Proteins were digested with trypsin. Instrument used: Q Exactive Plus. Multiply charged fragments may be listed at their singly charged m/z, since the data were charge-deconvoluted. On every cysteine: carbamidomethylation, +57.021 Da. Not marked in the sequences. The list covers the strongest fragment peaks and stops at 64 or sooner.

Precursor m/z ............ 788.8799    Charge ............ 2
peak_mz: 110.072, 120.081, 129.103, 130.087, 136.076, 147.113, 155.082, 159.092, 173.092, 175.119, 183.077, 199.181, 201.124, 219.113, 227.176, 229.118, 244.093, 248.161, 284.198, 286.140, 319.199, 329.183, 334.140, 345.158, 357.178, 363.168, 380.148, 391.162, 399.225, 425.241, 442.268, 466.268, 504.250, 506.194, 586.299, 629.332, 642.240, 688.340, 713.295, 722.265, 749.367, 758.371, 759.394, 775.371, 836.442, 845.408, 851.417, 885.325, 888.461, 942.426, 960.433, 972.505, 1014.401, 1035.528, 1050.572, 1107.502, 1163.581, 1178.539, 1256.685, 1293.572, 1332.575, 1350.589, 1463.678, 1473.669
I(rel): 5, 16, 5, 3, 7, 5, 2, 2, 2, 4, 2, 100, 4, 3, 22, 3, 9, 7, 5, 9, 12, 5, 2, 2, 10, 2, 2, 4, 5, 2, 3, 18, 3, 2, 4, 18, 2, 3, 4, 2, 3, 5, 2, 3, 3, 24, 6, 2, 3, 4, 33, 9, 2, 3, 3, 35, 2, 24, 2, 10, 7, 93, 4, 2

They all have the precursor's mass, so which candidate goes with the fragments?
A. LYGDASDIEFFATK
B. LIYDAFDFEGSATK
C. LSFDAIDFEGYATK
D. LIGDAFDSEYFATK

Chosen: D (LIGDAFDSEYFATK).

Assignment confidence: 99%
Annotated peaks:
120.08	F immonium
129.10	y1-H2O
130.09	y1-NH3
136.08	Y immonium
147.11	y1
155.08	int(AT-H2O)
173.09	int(AT)
199.18	a2
219.11	int(AF)
227.18	b2
244.09	int(GDA)
248.16	y2
284.20	b3
286.14	int(IGD)
319.20	y3
334.14	int(DAF)
357.18	int(IGDA)
380.15	int(SEY)
391.16	int(GDAF)
399.23	b4
466.27	y4
629.33	y5
758.37	y6
845.41	y7
942.43	y8-H2O
960.43	y8
1107.50	y9
1178.54	y10
1293.57	y11
1332.58	y12-H2O
1350.59	y12
1463.68	y13